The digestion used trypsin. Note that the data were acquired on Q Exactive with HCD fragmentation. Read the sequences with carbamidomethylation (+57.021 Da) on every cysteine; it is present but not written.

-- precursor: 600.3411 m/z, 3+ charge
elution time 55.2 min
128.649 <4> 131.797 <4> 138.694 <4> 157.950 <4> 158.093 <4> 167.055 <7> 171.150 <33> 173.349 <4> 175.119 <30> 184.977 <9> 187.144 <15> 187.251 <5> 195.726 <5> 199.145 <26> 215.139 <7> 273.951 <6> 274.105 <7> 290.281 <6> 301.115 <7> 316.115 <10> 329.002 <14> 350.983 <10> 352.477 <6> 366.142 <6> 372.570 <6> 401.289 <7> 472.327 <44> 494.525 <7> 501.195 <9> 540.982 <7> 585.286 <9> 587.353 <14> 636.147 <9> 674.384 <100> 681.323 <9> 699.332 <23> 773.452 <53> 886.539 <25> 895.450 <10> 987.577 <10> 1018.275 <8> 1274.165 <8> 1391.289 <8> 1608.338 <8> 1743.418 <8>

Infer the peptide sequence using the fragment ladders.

The precursor is at m/z 600.3411, its charge is 3+, and its neutral mass is 1798.001 Da.

Here is the y series, read from the C-terminus and starting from water plus a proton (19.018):
y1 175.119: +156.101 = R
y3 401.289: +226.170 = a gap consistent with L/I + L/I
y4 472.327: +71.038 = A
y5 587.353: +115.026 = D
y6 674.384: +87.031 = S
y7 773.452: +99.068 = V
y8 886.539: +113.087 = L/I
y9 987.577: +101.038 = T
Remaining mass between the last y ion and MH+: 811.43 = a stretch of undetermined residues

We read the b series from the N-terminus, starting from a proton (1.007):
b2 199.145: +198.138 = a gap consistent with V + V
b? 699.332: +500.187 = a stretch of undetermined residues

Joining the ladders at b 699.332 and y 987.577: 113.11 = L/I

The steps fix [gap 198.138][gap 500.187]LTLVSDA[gap 226.170]R, where a mass stands for residues that they leave open. L = Leu or Ile.

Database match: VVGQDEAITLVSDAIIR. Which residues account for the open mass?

VV accounts for the 198.138 gap (calc. 198.137).
GQDEA accounts for the 500.187 gap (calc. 500.187).
II accounts for the 226.170 gap (calc. 226.168).
The peptide's calculated mass is 1797.984 Da.

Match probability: 99%
Interpreted peaks: 158.093 is y1-NH3, 171.150 is a2, 175.119 is y1, 187.144 is int. IT-CO, 199.145 is b2, 215.139 is int. IT, 274.105 is int. SDA, 301.115 is int. GQD, 316.115 is int. DEA, 401.289 is y3, 472.327 is y4, 587.353 is y5, 674.384 is y6, 681.323 is b7-H2O, 699.332 is b7, 773.452 is y7, 886.539 is y8, 895.450 is b9-H2O, 987.577 is y9